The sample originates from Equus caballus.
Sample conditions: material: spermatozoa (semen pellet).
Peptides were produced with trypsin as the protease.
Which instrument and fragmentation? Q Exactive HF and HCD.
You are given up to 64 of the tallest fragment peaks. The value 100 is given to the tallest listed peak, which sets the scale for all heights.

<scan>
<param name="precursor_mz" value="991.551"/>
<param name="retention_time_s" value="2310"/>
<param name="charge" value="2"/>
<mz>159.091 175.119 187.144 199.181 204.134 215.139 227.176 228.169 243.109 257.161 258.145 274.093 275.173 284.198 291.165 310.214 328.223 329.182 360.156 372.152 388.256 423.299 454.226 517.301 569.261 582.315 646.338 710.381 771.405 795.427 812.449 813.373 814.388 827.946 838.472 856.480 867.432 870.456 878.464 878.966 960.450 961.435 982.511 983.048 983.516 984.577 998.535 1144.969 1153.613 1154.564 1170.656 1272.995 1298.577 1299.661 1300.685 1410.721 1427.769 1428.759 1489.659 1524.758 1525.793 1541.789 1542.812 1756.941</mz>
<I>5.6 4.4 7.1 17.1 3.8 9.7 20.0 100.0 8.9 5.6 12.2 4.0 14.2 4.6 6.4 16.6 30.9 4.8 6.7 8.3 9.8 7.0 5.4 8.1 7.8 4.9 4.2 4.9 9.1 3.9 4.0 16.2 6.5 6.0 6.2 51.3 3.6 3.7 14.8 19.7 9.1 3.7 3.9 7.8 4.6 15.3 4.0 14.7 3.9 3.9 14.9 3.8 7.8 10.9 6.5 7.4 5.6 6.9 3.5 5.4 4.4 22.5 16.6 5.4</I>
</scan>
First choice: LITINQEWKPIEELQK (0.99)
Modifications: none | Elemental formula: C91H148N22O27 | Theoretical neutral mass: 1981.0884 Da | Intensity explained: 58% | Bond coverage: 11 of 15 | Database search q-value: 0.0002 | Observed mass: 1981.087 Da | Order not shown by the fragments: Q6-E7, P10-I11, Q15-K16
Assignments: y7 856.480, b3 328.223, y12 1541.789, b2 227.176, y14²⁺ M+1 878.966, a2 199.181, b3-H2O 310.214, y8 984.577, y9 1170.656, y14²⁺ 878.464, y2 275.173, y2-NH3 258.145, y3 388.256, internal IT 215.139, y12²⁺ 771.405, internal NQ 243.109, internal NQE 372.152, y4 517.301, precursor-NH3²⁺ 983.048, y11-NH3 1410.721, internal IT-CO 187.144, b4-H2O 423.299, y7-H2O 838.472, y13²⁺ 827.946, y2-H2O 257.161, Imm-W 159.091, y11 1427.769, y12-NH3 1524.758, internal PIEEL 582.315, internal TIN 329.182, y5 646.338, b7 812.449, b8 998.535, y9-NH3 1153.613, b7-NH3 795.427